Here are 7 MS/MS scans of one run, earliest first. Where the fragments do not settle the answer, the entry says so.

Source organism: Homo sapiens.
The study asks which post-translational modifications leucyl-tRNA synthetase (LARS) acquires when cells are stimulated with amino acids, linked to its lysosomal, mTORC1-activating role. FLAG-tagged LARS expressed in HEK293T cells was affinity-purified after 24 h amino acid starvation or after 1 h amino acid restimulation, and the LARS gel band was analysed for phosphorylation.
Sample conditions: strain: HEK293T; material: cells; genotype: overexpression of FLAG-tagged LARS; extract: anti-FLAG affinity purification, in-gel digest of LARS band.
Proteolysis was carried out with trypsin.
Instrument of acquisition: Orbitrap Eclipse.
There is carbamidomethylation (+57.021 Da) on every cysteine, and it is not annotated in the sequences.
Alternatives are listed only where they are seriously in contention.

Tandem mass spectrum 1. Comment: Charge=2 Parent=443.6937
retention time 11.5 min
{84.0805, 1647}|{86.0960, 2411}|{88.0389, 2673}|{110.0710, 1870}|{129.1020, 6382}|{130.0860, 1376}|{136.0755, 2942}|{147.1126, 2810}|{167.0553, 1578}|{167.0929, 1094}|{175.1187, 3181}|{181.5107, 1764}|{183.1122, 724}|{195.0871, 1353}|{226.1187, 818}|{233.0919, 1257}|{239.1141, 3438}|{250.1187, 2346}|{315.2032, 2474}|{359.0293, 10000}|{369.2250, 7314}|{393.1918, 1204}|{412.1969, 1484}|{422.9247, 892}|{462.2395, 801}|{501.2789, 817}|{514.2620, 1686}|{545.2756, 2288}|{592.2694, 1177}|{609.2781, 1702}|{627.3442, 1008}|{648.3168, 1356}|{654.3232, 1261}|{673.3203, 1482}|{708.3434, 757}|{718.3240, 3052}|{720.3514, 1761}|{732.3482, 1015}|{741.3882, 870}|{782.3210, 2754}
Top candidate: NYM(+15.99)M(+15.99)PAK (high)
Calculated monoisotopic mass: 885.3725 Da
Error: +0.4 ppm
Cleavages seen: 4 of 6
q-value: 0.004
Assigned peaks:
y(1): 147.1126
y(3): 315.2032
y(4): 462.2395
y(5): 609.2781
y(1)-H2O: 129.1020
y(1)-NH3: 130.0860
y(5)-CH4SO: 545.2756
y(6)-CH4SO: 708.3434
a(2): 250.1187
immonium K-NH3: 84.0805
immonium Y: 136.0755

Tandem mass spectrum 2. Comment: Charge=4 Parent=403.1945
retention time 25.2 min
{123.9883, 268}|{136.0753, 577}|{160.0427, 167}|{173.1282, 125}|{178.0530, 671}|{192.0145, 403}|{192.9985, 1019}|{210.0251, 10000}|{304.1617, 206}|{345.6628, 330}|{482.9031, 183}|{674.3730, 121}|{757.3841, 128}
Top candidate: YGSIIDRDDRDER (fairly high)
Calculated monoisotopic mass: 1608.7492 Da
Error: -0.2 ppm
Cleavages seen: 3 of 12
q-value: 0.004
Assigned peaks:
y(2): 304.1617
y(5)++: 345.6628
y(12)+++: 482.9031
immonium Y: 136.0753

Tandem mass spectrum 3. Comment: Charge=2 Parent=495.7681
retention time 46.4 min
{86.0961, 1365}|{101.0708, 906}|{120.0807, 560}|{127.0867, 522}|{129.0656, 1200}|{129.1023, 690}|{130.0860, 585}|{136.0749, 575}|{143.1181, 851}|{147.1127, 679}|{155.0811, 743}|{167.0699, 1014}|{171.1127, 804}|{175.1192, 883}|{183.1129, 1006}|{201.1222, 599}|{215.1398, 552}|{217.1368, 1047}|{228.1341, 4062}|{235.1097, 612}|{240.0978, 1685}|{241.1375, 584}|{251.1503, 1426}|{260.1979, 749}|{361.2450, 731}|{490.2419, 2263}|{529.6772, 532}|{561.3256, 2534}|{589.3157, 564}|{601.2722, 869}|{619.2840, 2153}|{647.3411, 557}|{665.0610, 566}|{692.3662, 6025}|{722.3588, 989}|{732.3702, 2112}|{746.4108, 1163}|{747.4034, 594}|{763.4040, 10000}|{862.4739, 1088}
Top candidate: GAVAMAETLK (high)
Calculated monoisotopic mass: 989.5216 Da
Error: +0.1 ppm
Cleavages seen: 7 of 9
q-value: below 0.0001
Assigned peaks:
y(1): 147.1127
y(2): 260.1979
y(3): 361.2450
y(5): 561.3256
y(6): 692.3662
y(7): 763.4040
y(8): 862.4739
b(2): 129.0656
b(3): 228.1341
y(1)-H2O: 129.1023
y(1)-NH3: 130.0860
a(2): 101.0708
int(AV-CO): 143.1181
int(AV): 171.1127
int(TL): 215.1398
immonium L/I: 86.0961

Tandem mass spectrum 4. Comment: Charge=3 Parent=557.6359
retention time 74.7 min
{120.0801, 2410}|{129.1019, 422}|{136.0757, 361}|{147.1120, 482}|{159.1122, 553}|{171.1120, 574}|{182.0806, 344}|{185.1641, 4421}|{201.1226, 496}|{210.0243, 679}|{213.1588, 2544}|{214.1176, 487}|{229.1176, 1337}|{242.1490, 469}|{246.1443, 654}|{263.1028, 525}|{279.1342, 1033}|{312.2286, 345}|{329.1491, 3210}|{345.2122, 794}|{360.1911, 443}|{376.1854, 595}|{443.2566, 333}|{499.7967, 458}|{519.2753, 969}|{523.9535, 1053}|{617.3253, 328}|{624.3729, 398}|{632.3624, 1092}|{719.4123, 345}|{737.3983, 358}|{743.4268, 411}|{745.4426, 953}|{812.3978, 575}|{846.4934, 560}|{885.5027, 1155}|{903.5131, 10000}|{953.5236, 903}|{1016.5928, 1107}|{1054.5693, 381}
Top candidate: TPGYVVTPHTMNLLK (fairly high)
Calculated monoisotopic mass: 1669.8862 Da
Error: -0.2 ppm
Cleavages seen: 5 of 14
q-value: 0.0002
Assigned peaks:
y(1): 147.1120
y(6): 719.4123
y(8): 953.5236
y(9): 1054.5693
y(14)+++: 523.9535
b(6): 617.3253
y(1)-H2O: 129.1019
y(9)-NH3++: 519.2753
a(2): 171.1120
immonium Y: 136.0757
Probable co-eluting peptide: VIGTLLGTVDK, charge 2, m/z 558.34; its peaks: b(2) 213.1588, y(6) 632.3624, y(7) 745.4426, y(8) 846.4934, y(9) 903.5131, y(10) 1016.5928

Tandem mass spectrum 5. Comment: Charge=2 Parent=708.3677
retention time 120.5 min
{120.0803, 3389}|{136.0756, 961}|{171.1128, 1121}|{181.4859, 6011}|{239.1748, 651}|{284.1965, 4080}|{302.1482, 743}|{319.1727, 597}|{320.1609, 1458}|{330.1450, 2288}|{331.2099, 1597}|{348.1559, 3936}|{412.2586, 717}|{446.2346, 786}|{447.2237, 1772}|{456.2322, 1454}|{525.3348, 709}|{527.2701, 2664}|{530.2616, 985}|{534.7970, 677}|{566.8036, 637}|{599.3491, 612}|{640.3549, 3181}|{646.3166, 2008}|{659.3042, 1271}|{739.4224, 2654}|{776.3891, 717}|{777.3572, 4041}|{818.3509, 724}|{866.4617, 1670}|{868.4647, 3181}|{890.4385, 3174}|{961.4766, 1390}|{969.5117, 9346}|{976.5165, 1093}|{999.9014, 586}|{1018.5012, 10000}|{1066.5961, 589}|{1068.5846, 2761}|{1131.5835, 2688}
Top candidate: (+42.01)-ASFVTEVLAHSGR (high)
Calculated monoisotopic mass: 1414.7205 Da
Error: +0.3 ppm
Cleavages seen: 8 of 12
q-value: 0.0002
Assigned peaks:
y(3): 319.1727
y(4): 456.2322
y(5): 527.2701
y(6): 640.3549
y(7): 739.4224
y(8): 868.4647
y(9): 969.5117
y(10): 1068.5846
y(10)++: 534.7970
b(3): 348.1559
b(4): 447.2237
b(7): 776.3891
y(3)-NH3: 302.1482
b(3)-H2O: 330.1450
b(5)-H2O: 530.2616
b(6)-H2O: 659.3042
a(3): 320.1609
immonium F: 120.0803
Probable co-eluting peptide: LGLLGALMAEDGVR, charge 2, m/z 707.89; its peaks: b(2) 171.1128, b(3) 284.1965, y(3) 331.2099, y(4) 446.2346, y(6) 646.3166, y(7) 777.3572, y(8) 890.4385, y(9) 961.4766, y(10) 1018.5012, y(11) 1131.5835

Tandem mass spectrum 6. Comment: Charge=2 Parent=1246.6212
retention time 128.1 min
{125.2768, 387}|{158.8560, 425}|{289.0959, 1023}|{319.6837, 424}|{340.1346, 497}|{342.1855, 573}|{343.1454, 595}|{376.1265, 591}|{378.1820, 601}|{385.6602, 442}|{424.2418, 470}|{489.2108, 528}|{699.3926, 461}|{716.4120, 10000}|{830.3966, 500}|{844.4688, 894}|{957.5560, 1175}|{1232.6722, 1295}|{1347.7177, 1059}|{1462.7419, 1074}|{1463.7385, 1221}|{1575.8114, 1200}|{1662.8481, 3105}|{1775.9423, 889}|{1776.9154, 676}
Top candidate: LSCQPMLSLDDFQLQPPVTFR (high)
Calculated monoisotopic mass: 2491.2240 Da
Error: +1.6 ppm
Cleavages seen: 10 of 20
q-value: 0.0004
Assigned peaks:
y(6): 716.4120
y(7): 844.4688
y(8): 957.5560
y(10): 1232.6722
y(11): 1347.7177
y(12): 1462.7419
y(13): 1575.8114
y(14): 1662.8481
y(15): 1775.9423
b(4): 489.2108
b(7): 830.3966
y(6)-NH3: 699.3926
b(3)-H2O: 343.1454
int(CQ): 289.0959
int(PML): 342.1855
y(12) isotope: 1463.7385

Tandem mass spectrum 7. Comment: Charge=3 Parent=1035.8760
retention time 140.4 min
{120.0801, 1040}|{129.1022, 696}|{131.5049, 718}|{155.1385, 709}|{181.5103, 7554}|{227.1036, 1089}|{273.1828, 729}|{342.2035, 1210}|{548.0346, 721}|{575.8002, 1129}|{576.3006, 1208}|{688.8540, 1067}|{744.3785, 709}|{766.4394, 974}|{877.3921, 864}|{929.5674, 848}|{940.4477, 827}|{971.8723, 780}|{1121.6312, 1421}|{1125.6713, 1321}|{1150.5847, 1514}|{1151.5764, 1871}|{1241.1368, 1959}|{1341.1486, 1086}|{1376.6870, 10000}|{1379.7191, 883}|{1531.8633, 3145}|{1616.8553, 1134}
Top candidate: KILNILDSIDFSQEIPEPLQLDFFDR (low)
Assigned peaks:
y(7): 940.4477
y(9): 1150.5847
y(9)++: 575.8002
y(11): 1376.6870
y(11)++: 688.8540
b(10): 1125.6713
b(14): 1616.8553
int(ILD): 342.2035
immonium F: 120.0801
y(9)++ isotope: 576.3006